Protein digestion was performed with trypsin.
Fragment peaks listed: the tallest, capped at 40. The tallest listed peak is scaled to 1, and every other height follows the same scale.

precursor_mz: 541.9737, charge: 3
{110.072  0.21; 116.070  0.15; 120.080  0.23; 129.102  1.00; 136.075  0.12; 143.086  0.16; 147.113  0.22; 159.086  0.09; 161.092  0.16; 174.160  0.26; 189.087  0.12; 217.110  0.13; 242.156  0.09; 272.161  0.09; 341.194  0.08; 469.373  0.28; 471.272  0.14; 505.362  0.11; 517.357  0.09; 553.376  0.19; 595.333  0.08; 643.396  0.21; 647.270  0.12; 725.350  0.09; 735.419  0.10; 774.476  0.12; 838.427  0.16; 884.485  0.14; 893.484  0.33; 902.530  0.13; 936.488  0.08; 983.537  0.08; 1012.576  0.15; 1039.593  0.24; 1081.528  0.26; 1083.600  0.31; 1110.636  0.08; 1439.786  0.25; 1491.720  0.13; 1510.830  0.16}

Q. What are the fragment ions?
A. 110.072 H immonium; 129.102 y1-H2O; 147.113 y1; 272.161 b3; 774.476 y8; 902.530 y9; 1039.593 y10; 1110.636 y11; 1439.786 y14; 1510.830 y15

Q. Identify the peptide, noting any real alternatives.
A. LASEIAHQSVASLGLK (near certain)

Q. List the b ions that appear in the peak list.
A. b3.